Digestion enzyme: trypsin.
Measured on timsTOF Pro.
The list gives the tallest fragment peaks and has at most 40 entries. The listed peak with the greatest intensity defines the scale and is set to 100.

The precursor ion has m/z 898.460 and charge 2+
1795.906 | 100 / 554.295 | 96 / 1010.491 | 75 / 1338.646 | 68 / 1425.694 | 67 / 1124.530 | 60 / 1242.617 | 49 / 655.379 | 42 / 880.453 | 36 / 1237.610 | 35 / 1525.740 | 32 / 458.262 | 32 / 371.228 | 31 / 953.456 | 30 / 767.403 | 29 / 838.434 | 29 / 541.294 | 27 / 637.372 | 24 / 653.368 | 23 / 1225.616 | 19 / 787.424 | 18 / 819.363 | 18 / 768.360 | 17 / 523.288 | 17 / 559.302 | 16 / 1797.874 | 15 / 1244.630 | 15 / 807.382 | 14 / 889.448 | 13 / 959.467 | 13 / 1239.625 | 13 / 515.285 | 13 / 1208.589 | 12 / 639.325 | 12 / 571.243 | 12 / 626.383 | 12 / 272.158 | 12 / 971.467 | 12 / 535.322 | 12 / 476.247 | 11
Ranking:
* TAVVSTINGDANVPFYK | 0.99
PTMs: none
Molecular formula: C81H126N20O26
Matched intensity: 69%
Bonds covered: 11 of 16
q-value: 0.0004
Precursor neutral mass: 1794.905 Da
Identified fragments:
m/z 1795.91: precursor+
m/z 554.30: y_4+
m/z 1010.49: y_9+
m/z 1338.65: y_12+
m/z 1425.69: y_13+
m/z 1124.53: y_10+
m/z 1242.62: b_13+
m/z 1237.61: y_11+
m/z 458.26: b_5+
m/z 371.23: b_4+
m/z 953.46: y_8+
m/z 767.40: y_6+
m/z 838.43: y_7+
m/z 541.29: b_6-H2O+
m/z 653.37: y_5+
m/z 1225.62: b_13-NH3+
m/z 559.30: b_6+
m/z 889.45: precursor-H2O++
m/z 272.16: b_3+